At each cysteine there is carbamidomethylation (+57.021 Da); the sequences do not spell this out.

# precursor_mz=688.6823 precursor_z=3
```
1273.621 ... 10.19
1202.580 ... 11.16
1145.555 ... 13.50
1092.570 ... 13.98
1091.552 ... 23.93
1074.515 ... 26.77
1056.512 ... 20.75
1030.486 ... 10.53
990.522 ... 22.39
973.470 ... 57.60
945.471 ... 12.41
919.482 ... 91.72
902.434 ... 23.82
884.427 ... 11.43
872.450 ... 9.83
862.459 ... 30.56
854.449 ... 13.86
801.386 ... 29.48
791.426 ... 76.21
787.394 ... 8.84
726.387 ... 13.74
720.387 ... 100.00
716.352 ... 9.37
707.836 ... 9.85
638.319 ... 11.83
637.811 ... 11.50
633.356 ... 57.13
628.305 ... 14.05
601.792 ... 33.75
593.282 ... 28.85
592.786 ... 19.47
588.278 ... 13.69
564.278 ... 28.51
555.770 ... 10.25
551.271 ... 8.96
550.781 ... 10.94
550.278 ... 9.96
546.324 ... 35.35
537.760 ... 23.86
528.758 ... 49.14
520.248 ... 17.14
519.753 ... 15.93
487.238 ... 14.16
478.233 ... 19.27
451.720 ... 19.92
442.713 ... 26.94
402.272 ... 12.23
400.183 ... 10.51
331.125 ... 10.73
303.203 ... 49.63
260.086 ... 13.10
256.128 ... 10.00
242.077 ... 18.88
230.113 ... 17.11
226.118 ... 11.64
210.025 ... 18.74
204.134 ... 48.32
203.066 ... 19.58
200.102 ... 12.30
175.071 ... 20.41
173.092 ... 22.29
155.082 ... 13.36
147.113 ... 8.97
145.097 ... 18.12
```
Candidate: N(+0.98)SGATRVNTATAGAASSGSVVGK, probability 0.98
Formula: C82H142N28O34
Error: +0.4 ppm
Share of listed intensity explained: 84%
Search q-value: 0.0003
From protein: Putative dihydrolipoamide acetyltransferase (C3747_222g97, A0A2V2VRW9)
Location: 211-233
Protein's organism: Trypanosoma cruzi
What each peak is:
| m/z | ion |
|---|---|
| 147.11 | y1 |
| 204.13 | y2 |
| 303.20 | y3 |
| 402.27 | y4 |
| 546.32 | y6 |
| 633.36 | y7 |
| 720.39 | y8 |
| 791.43 | y9 |
| 862.46 | y10 |
| 919.48 | y11 |
| 990.52 | y12 |
| 203.07 | b2 |
| 260.09 | b3 |
| 331.13 | b4 |
| 588.28 | b6 |
| 801.39 | b8 |
| 902.43 | b9 |
| 451.72 | b9 2+ |
| 973.47 | b10 |
| 487.24 | b10 2+ |
| 1074.52 | b11 |
| 537.76 | b11 2+ |
| 1145.56 | b12 |
| 1202.58 | b13 |
| 601.79 | b13 2+ |
| 1273.62 | b14 |
| 716.35 | b16 2+ |
| 242.08 | b3-H2O |
| 884.43 | b9-H2O |
| 442.71 | b9-H2O 2+ |
| 478.23 | b10-H2O 2+ |
| 1056.51 | b11-H2O |
| 528.76 | b11-H2O 2+ |
| 564.28 | b12-H2O 2+ |
| 592.79 | b13-H2O 2+ |
| 593.28 | b13-NH3 2+ |
| 628.31 | b14-H2O 2+ |
| 707.84 | b16-NH3 2+ |
| 175.07 | a2 |
| 945.47 | a10 |
| 145.10 | internal AT-CO |
| 155.08 | internal AT-H2O |
| 173.09 | internal AT |
| 200.10 | internal AGA |
| 230.11 | internal GAT |

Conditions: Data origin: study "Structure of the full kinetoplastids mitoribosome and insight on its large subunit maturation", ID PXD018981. Species listed for the study: Leishmania tarentolae and Trypanosoma cruzi cruzi. The digestion used trypsin. Instrument for these spectra: Q Exactive.